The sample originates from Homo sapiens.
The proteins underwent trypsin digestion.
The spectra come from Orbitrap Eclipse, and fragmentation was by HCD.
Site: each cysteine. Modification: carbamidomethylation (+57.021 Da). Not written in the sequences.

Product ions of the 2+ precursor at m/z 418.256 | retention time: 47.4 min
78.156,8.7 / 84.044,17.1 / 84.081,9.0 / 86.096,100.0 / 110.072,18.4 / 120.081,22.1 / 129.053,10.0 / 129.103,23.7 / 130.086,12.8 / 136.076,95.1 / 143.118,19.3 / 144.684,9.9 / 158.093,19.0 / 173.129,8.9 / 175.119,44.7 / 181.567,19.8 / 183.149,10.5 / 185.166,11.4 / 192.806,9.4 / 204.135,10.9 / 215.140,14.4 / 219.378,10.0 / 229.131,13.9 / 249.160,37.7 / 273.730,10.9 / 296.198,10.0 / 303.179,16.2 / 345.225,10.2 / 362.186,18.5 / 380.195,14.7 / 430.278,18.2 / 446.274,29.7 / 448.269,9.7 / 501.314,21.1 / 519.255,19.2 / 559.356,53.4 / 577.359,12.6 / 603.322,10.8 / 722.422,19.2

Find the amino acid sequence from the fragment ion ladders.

Taking the precursor at m/z 418.256 with its charge of 2+, we get a neutral mass of 834.497 Da.

y ions, from the C-terminus, starting at water plus a proton (19.018):
y1 175.119: +156.101 = R
y3 345.225: +170.106 = a gap that could be A + V, or G + L/I
y4 446.274: +101.049 = T
y5 559.356: +113.082 = L/I
y6 722.422: +163.066 = Y
Final y -> MH+: 113.08 = L/I

So far the sequence reads LYLT[gap 170.106]R, with masses in place of the unread parts. Any L could be I.

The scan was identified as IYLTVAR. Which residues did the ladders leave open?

170.106 Da is VA, whose residues add up to 170.106.
Peptide mass: 834.496 Da (calculated).

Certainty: 0.95
Assigned peaks: 175.119 [y1]; 345.225 [y3]; 446.274 [y4]; 559.356 [y5]; 722.422 [y6]; 158.093 [y1-NH3]; 229.131 [y2-NH3]; 249.160 [a2]; 215.140 [int. LT]; 86.096 [imm L/I]; 136.076 [imm Y]